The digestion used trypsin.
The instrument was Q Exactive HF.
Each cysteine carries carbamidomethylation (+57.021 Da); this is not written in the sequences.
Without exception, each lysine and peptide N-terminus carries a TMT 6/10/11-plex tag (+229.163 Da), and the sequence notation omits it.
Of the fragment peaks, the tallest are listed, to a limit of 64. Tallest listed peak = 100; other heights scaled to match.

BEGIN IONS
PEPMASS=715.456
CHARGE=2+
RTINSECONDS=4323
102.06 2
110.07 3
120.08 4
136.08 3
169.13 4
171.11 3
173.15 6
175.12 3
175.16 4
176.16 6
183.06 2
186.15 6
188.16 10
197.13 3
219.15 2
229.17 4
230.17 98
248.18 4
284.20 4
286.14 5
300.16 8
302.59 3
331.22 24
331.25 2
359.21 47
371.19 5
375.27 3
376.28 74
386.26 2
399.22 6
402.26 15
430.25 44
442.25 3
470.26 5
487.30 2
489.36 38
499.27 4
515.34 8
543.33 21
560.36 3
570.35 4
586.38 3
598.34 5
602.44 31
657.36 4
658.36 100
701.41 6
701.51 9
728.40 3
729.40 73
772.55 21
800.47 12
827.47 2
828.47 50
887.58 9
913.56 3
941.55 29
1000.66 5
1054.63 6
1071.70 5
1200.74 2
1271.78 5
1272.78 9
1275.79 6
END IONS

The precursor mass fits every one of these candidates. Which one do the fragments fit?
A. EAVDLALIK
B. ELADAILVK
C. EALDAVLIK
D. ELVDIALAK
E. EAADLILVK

EALDAVLIK, option C. b and y ions with a match: 10 for A, 10 for B, 16 for C, 4 for D and 8 for E.

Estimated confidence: confident
Peak identities: 658.36 -> b4, 230.17 -> intact tag, 376.28 -> y1, 729.40 -> b5, 828.47 -> b6, 359.21 -> b1, 430.25 -> b2, 489.36 -> y2, 602.44 -> y3, 941.55 -> b7, 331.22 -> a1, 772.55 -> y5, 543.33 -> b3, 402.26 -> a2, 800.47 -> a6, 701.51 -> y4, 887.58 -> y6, 515.34 -> a3, 300.16 -> internal ALD, 1054.63 -> b8, 399.22 -> internal LDAV, 701.41 -> a5, 286.14 -> internal DAV, 371.19 -> internal ALDA, 1071.70 -> y8, 1000.66 -> y7, 284.20 -> internal AVL, 913.56 -> a7, 171.11 -> internal AV, 102.06 -> Imm-E